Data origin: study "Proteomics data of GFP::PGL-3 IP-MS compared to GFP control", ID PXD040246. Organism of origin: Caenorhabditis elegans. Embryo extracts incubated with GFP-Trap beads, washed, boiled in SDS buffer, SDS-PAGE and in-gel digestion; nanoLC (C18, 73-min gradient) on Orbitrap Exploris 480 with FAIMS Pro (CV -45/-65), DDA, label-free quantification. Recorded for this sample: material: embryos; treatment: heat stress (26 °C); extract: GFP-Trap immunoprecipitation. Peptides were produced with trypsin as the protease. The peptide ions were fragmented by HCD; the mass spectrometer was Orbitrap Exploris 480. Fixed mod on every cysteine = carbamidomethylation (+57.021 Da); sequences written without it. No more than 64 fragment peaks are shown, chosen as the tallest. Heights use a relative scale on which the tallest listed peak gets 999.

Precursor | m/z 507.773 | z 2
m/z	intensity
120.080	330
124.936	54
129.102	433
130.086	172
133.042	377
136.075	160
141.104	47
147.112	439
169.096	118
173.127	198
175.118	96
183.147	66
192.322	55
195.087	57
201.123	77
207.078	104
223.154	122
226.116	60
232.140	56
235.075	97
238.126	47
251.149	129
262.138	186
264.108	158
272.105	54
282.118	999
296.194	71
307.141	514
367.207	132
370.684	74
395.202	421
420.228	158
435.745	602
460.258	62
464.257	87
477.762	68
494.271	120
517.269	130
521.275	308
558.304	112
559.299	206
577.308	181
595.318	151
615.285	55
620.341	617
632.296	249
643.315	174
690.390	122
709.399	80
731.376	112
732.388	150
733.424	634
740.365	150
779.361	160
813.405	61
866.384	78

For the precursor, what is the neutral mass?
The m/z less the proton mass (1.00728), all multiplied by 2, is 1013.531 Da.

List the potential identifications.
SGHIVTLCK
Match probability: 99%
Runners-up: -

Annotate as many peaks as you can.
y1-H2O+ (129.10), y1-NH3+ (130.09), imm C(cam) (133.04), y1+ (147.11), internal VT-CO (173.13), internal GH (195.09), internal VT (201.12), internal HI-CO (223.15), internal HI (251.15), b3-H2O+ (264.11), b3+ (282.12), y2+ (307.14), a4+ (367.21), b4+ (395.20), y3+ (420.23), y7++ (435.75), y8++ (464.26), b5+ (494.27), y4+ (521.28), b6-H2O+ (577.31), b6+ (595.32), y5+ (620.34), b7-H2O+ (690.39), y6+ (733.42)